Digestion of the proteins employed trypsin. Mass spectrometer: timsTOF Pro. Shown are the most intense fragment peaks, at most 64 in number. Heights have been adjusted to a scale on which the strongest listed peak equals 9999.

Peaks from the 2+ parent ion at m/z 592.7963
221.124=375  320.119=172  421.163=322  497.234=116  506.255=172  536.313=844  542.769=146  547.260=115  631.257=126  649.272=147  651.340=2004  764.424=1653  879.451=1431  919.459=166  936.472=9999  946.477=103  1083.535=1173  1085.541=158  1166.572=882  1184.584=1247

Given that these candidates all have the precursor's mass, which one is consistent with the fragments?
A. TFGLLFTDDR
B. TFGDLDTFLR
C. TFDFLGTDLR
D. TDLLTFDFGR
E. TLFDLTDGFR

B; TFGDLDTFLR.

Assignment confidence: 99%
Explained peaks: 221.124 (a2); 320.119 (internal FGD); 421.163 (b4); 536.313 (y4); 631.257 (b6-H2O); 649.272 (b6); 651.340 (y5); 764.424 (y6); 879.451 (y7); 936.472 (y8); 1083.535 (y9); 1184.584 (parent)